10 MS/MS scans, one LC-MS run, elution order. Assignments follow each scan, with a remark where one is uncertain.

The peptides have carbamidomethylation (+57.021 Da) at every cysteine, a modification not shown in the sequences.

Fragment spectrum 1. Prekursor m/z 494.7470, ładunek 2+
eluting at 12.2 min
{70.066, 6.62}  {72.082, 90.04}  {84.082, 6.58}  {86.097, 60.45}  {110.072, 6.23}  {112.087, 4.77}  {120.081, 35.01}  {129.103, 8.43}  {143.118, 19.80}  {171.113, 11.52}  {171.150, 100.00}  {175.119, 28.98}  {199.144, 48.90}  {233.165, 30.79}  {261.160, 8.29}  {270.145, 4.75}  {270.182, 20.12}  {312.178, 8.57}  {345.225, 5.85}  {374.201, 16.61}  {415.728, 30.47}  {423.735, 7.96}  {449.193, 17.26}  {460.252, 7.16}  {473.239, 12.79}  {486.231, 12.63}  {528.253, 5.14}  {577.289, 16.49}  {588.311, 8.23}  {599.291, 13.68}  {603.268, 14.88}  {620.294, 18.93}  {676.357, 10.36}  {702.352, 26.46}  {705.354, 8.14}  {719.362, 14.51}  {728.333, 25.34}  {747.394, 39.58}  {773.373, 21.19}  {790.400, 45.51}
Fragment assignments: [(86.097, "imm(L/I)"), (110.072, "imm(H)"), (112.087, "imm(R-NH3)"), (120.081, "imm(F)"), (175.119, "y1"), (233.165, "a2"), (261.160, "b2"), (312.178, "y2"), (486.231, "prec-NH3++"), (528.253, "y4"), (599.291, "y5"), (728.333, "y6")]
Plausible peptides:
1) FLEASEHR: highly likely
Source protein: Thioredoxin reductase (trxB, A0A0S4KTK3) | Location: 300-307 | Species: Candidatus Nitrospira | Observed mass: 987.479 Da | Order taken from the database: F1-L2, S5-E6

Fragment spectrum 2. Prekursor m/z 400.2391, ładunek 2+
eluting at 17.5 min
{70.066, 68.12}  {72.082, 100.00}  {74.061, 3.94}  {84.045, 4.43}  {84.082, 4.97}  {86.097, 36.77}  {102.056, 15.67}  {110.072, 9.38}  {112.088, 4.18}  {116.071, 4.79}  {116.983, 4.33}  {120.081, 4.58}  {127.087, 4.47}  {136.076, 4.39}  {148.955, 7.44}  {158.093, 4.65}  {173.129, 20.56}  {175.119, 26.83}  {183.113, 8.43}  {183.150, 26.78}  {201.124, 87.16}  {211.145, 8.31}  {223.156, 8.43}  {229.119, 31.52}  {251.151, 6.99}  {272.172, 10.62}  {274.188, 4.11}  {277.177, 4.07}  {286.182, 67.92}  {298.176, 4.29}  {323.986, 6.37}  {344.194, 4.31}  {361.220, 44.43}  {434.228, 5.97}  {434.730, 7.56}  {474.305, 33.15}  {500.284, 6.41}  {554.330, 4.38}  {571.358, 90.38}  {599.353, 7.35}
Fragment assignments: [(70.066, "imm(P)"), (72.082, "imm(V)"), (84.045, "imm(E-H2O)"), (86.097, "imm(L/I)"), (102.056, "imm(E)"), (112.088, "imm(R-NH3)"), (158.093, "y1-NH3"), (175.119, "y1"), (183.150, "int. PL-CO"), (201.124, "a2"), (211.145, "int. PL"), (229.119, "b2"), (274.188, "y2"), (277.177, "y5-H2O++"), (286.182, "y5++"), (298.176, "a3"), (344.194, "y3-NH3"), (361.220, "y3"), (474.305, "y4"), (554.330, "y5-NH3"), (571.358, "y5")]
Plausible peptides:
1) VEPLSVR: highly likely
Observed mass: 798.464 Da | Order taken from the database: V1-E2

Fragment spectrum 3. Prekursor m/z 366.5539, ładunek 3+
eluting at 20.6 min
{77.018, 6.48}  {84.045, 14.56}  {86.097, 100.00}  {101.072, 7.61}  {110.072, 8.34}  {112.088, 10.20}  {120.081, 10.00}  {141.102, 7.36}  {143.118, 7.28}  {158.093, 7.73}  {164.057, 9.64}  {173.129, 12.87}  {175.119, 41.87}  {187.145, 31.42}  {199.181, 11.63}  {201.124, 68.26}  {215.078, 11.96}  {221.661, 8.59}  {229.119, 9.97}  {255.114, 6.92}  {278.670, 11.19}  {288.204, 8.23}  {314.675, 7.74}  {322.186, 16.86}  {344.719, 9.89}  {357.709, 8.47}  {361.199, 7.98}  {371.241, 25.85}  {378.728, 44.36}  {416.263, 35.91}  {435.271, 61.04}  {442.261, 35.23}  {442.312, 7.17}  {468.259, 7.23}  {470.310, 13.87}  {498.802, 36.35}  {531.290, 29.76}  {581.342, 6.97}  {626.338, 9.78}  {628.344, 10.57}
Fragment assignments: [(84.045, "imm(Q-NH3)"), (86.097, "imm(L/I)"), (101.072, "imm(Q)"), (112.088, "imm(R-NH3)"), (158.093, "y1-NH3"), (175.119, "y1"), (201.124, "a2"), (229.119, "b2"), (278.670, "y4++"), (322.186, "y5++"), (378.728, "y6++"), (435.271, "y7++"), (626.338, "y5-NH3")]
Plausible peptides:
1) DLILSPQRR: highly likely
Source protein: CBS domain-containing protein (NITINOP_0482, A0A0S4KUY0) | Location: 123-131 | Species: Candidatus Nitrospira | Observed mass: 1096.640 Da | Order taken from the database: D1-L2, P6-R8

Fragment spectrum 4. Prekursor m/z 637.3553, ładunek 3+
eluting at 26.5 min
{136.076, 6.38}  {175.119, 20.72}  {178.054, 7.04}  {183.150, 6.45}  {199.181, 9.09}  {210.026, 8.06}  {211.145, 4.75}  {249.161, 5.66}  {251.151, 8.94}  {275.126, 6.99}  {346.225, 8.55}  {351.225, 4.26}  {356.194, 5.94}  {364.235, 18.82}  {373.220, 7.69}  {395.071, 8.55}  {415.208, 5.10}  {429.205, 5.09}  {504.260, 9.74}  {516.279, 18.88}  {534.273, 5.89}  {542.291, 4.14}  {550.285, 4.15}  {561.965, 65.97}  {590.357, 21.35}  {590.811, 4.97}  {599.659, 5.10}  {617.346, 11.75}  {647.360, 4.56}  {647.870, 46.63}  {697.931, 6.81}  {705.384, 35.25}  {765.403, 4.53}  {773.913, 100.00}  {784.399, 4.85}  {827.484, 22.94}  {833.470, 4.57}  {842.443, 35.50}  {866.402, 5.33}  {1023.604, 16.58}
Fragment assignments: [(175.119, "y1"), (183.150, "int. PL-CO"), (199.181, "a2"), (211.145, "int. PL"), (251.151, "b4++"), (275.126, "int. HH"), (346.225, "b3-H2O"), (356.194, "y3-NH3"), (364.235, "b3"), (373.220, "y3"), (504.260, "y4"), (516.279, "y13+++"), (542.291, "b9++"), (561.965, "y14+++"), (590.357, "y10++"), (590.811, "b10++"), (599.659, "y15+++"), (617.346, "y5"), (647.360, "b11++"), (647.870, "y11++"), (705.384, "y12++"), (765.403, "y13-NH3++"), (773.913, "y13++"), (827.484, "y7"), (842.443, "y14++"), (1023.604, "y9")]
Plausible peptides:
1) LLHHDDRPVPLIMPTR: almost certain
Source protein: Putative Sulfite reductase, contains SirA-like domain (NITINOP_1273, A0A0S4KSR1) | Location: 296-311 | Species: Candidatus Nitrospira | Observed mass: 1909.044 Da | Order taken from the database: P8-V9, P14-T15

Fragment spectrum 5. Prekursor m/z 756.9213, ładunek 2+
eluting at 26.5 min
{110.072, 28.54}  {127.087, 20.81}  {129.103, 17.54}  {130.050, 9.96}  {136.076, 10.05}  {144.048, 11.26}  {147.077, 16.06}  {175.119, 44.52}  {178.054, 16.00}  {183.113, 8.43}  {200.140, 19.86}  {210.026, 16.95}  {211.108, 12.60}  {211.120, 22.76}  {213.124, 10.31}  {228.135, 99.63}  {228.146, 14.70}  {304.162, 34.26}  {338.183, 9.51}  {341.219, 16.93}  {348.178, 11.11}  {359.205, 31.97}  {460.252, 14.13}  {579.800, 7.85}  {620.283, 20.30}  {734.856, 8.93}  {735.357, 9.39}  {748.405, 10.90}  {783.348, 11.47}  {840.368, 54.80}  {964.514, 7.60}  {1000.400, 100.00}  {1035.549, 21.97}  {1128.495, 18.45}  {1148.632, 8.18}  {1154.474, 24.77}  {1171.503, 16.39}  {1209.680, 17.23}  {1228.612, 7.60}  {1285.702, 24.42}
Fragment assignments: [(110.072, "imm(H)"), (175.119, "y1"), (211.120, "b2-NH3"), (228.146, "b2"), (304.162, "y2"), (348.178, "b3-NH3"), (748.405, "prec-NH3++"), (964.514, "y8"), (1035.549, "y9"), (1148.632, "y10"), (1209.680, "b11"), (1285.702, "y11")]
Plausible peptides:
1) ARHIAIISFAEER: almost certain
Source protein: Small ribosomal subunit protein bS18 (rpsR, A0A0S4KPX8) | Location: 73-85 | Species: Candidatus Nitrospira | Observed mass: 1511.828 Da | Order taken from the database: A1-R2, I6-E11

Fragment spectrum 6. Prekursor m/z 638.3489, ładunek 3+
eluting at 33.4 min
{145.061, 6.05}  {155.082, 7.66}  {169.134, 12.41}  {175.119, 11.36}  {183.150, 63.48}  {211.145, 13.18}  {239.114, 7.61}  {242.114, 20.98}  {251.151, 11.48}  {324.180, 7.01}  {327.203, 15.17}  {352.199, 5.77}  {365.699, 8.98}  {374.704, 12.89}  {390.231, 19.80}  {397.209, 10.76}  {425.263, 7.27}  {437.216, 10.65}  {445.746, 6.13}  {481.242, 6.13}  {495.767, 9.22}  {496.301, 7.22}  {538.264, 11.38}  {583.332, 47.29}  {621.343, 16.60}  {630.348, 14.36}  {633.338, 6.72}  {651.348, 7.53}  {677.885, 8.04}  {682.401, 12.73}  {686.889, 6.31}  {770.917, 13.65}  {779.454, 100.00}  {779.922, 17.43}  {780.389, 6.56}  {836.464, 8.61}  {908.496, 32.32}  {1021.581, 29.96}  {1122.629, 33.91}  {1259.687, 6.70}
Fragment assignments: [(145.061, "b2"), (155.082, "int. GP"), (175.119, "y1"), (183.150, "int. PI-CO"), (211.145, "int. PI"), (239.114, "int. HT"), (242.114, "b3"), (251.151, "int. IH"), (352.199, "int. IHT"), (390.231, "y7++"), (397.209, "int. PIAD"), (425.263, "y3"), (437.216, "int. ADIH"), (445.746, "y8-H2O++"), (481.242, "int. HTLE"), (496.301, "y4"), (583.332, "y5"), (621.343, "y11-H2O++"), (630.348, "y11++"), (677.885, "y12-H2O++"), (682.401, "y6"), (686.889, "y12++"), (770.917, "y14-H2O++"), (779.454, "y7"), (779.922, "y14++"), (836.464, "y15++"), (908.496, "y8"), (1021.581, "y9"), (1122.629, "y10"), (1259.687, "y11")]
Plausible peptides:
1) SGPIADIHTLEPVSAHIR: almost certain
Source protein: Plastocyanin-like domain-containing protein (NITINOP_0723, A0A0S4KVS0) | Location: 950-967 | Species: Candidatus Nitrospira | Observed mass: 1912.025 Da | Order taken from the database: S1-G2, A5-D6, H16-I17

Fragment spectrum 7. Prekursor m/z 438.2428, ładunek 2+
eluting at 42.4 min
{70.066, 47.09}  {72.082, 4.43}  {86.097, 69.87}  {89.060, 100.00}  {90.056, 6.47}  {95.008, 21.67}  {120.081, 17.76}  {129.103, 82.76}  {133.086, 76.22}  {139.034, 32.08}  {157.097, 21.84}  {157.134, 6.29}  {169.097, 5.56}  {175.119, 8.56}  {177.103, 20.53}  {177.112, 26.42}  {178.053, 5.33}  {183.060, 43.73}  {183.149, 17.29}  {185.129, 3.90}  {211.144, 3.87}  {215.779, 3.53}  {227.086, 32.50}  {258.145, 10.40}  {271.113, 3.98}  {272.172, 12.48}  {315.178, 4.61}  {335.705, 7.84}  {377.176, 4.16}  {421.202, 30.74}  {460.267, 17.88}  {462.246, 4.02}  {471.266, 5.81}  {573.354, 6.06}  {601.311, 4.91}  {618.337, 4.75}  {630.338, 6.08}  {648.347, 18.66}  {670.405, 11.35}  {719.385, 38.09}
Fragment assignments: [(72.082, "imm(V)"), (86.097, "imm(L/I)"), (129.103, "a2"), (157.097, "b2"), (175.119, "y1"), (258.145, "b3"), (601.311, "y6-NH3"), (618.337, "y6"), (630.338, "b7"), (719.385, "y7")]
Plausible peptides:
1) VGTGMIAAR: less likely
2) KEGAMLAR: less likely
Different peptides fit this precursor.
Observed mass: 874.471 Da

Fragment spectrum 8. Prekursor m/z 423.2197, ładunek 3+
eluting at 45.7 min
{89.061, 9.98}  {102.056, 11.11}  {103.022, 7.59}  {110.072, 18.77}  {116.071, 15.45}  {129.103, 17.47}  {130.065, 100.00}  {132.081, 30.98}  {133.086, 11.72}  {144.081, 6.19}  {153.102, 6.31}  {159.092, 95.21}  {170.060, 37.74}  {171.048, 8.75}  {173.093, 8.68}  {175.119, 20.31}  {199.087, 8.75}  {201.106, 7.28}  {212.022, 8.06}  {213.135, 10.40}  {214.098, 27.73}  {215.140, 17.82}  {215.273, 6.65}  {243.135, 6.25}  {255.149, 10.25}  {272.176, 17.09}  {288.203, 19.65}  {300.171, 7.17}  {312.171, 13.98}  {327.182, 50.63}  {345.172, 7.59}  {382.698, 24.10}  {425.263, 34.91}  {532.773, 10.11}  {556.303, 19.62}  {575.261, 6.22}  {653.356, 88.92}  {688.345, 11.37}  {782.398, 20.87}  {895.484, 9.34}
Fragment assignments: [(102.056, "imm(E)"), (110.072, "imm(H)"), (159.092, "imm(W)"), (175.119, "y1"), (213.135, "y3++"), (215.140, "int. LE-CO"), (243.135, "int. LE"), (272.176, "int. WL-CO"), (288.203, "y2"), (300.171, "int. WL"), (327.182, "y5++"), (345.172, "a2"), (382.698, "y6-H2O++"), (425.263, "y3"), (532.773, "y8-NH3++"), (556.303, "y4"), (653.356, "y5"), (782.398, "y6"), (895.484, "y7")]
Plausible peptides:
1) WWLEPMHLR: almost certain
Source protein: Phosphohistidine phosphatase SixA (NITINOP_2310, A0A0S4KZY8) | Location: 154-162 | Species: Candidatus Nitrospira | Observed mass: 1266.637 Da | Order taken from the database: none

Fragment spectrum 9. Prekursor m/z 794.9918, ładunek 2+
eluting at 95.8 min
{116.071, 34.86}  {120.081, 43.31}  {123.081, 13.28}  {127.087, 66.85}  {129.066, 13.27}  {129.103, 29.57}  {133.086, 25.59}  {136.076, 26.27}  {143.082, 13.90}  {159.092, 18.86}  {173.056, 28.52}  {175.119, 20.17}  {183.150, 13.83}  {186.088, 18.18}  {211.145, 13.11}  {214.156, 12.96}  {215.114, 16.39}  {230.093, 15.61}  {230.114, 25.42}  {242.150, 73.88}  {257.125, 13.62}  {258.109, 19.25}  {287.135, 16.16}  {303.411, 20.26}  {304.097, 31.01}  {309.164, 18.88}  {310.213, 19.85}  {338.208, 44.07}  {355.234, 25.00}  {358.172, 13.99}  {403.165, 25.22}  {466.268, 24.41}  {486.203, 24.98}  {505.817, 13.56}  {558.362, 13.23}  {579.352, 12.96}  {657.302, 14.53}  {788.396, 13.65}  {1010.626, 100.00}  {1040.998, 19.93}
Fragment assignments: [(129.103, "y1-H2O"), (242.150, "int. LAG"), (310.213, "a3"), (338.208, "b3"), (355.234, "int. IIQ"), (466.268, "b4"), (505.817, "y10++"), (558.362, "y6"), (579.352, "b5"), (1010.626, "y10")]
Plausible peptides:
1) (-17.03)-QIIQLPLELAGLLGK: about even
Observed mass: 1587.969 Da

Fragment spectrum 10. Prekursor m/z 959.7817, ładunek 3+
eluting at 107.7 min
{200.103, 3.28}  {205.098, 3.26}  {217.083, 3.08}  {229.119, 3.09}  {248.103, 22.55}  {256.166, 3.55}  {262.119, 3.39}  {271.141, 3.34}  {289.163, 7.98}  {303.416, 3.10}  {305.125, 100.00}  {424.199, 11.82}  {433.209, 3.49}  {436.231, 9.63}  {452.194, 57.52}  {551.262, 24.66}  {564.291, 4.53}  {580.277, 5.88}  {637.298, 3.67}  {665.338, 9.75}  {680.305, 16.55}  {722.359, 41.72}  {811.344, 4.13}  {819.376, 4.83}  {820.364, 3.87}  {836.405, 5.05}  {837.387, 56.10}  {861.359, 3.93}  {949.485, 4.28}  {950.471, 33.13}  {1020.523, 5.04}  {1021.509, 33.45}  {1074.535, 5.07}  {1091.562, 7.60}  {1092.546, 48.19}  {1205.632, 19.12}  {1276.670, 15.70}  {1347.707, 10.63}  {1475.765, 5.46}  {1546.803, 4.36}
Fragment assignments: none
Plausible peptides: no peptide assigned
Observed mass: 2876.323 Da

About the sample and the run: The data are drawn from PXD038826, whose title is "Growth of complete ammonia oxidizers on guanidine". The material is from Candidatus Nitrospira inopinata. Cells lysed in urea/thiourea, reduced with DTT, alkylated with iodoacetamide, trypsin digested, desalted on C18 ZipTips; nanoLC-MS on Q Exactive HF, Orbitrap MS 350-1550 m/z at 120,000 resolution. Proteins were subjected to digestion with trypsin. The mass spectrometer used was Q Exactive HF, with HCD as the fragmentation method.